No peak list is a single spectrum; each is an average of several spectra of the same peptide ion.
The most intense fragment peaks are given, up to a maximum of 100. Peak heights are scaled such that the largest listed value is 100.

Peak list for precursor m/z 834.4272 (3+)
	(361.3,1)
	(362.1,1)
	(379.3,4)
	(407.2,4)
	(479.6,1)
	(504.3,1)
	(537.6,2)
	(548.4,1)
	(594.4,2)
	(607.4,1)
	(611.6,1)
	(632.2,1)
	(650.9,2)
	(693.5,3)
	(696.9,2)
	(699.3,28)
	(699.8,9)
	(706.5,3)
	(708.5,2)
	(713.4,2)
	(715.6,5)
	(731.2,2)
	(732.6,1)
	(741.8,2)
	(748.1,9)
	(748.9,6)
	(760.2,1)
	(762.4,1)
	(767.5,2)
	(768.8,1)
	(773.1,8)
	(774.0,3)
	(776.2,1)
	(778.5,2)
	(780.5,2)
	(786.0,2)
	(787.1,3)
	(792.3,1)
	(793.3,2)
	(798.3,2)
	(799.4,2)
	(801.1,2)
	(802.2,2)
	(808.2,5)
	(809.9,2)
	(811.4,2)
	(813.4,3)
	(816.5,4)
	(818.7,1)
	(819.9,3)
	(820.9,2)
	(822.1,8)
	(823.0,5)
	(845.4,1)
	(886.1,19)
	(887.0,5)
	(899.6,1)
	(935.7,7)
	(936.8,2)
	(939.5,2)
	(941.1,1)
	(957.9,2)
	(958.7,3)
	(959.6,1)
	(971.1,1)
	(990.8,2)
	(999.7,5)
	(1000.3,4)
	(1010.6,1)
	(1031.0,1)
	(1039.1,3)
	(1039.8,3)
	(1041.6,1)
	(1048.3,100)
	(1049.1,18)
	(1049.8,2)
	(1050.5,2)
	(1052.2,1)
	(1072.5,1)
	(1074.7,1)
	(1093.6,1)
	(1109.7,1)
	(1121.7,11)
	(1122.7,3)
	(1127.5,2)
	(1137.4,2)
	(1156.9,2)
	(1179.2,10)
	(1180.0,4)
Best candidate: GSDFPQVILDELNDLHTGIVYR
Reliability: 0.99
Molecular formula: C112H173N29O36; Calculated monoisotopic mass: 2500.2598 Da; Explained intensity: 53%; Cleavages seen: 9 of 21; Order taken from the database: G1-S2, D10-D14, L15-H16, T17-R22
Marked peaks: y18++ (1048.3), y18+++ (699.3), y15++ (886.1), y19++ (1121.7), y20++ (1179.2), y19+++ (748.1), y13++ (773.1), y16++ (935.7), y17++ (999.7), b4 (407.2), y8 (958.7), b7-H2O (713.4), y6 (708.5), y8 iso1 (959.6)

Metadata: Derived from Schizosaccharomyces pombe. Spectra were acquired by CID fragmentation. MS2 resolution: low (0.5 m/z tolerance).